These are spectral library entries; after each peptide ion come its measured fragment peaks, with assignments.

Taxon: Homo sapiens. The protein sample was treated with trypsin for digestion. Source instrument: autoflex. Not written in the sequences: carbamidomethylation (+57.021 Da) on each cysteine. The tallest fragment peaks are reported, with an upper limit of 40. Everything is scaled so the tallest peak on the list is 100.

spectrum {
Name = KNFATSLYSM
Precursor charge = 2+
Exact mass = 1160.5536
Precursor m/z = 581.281
226.134[4]  237.091[8] [y2]  251.098[9]  307.155[4]  333.160[6]
373.188[4] [b3-NH3]  390.209[5] [b3]  401.714[5]  453.215[6]  461.245[9] [b4]
487.284[4]  503.223[6]  503.259[5]  544.280[10] [b5-H2O]  546.278[4]
553.269[9]  562.297[7] [b5]  564.303[6]  568.287[7]  631.316[24] [b6-H2O]
633.324[5]  649.326[32] [b6]  651.324[5]  717.407[8]  731.353[5]
734.409[7]  734.427[17]  735.419[19]  744.404[29] [b7-H2O]  745.384[14] [b7-NH3]
762.414[100] [b7]  794.374[5]  803.422[5]  897.471[9]  897.502[5]
907.468[5] [b8-H2O]  908.443[9] [b8-NH3]  925.478[63] [b8]  995.490[14] [b9-NH3]  1012.508[17] [b9]
}
Certainty: 0.99

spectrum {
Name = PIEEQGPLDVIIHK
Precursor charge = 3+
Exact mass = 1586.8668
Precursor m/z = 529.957
188.109[13]  267.158[13]  284.168[20] [y2]  311.180[13]  327.163[13]
362.713[13] [y6 2+]  364.229[20] [internal IIH]  366.171[14]  373.120[16]  469.224[32] [b4]
487.249[23]  510.344[39] [y4]  511.336[16]  548.785[15]  556.815[16]
561.777[13]  596.342[16]  597.282[17] [b5]  597.727[15]  600.268[14]
609.405[29] [y5]  619.322[15]  636.292[26] [b6-H2O]  637.281[50] [b6-NH3]  637.309[18]
640.837[17]  654.306[95] [b6]  655.319[13]  690.350[19]  690.864[14]
724.434[100] [y6]  734.413[19]  740.408[13]  756.299[14]  782.418[14]
837.513[44] [y7]  934.576[22] [y8]  979.472[28] [b9]  992.586[17]  1123.506[13]
}
Certainty: 0.99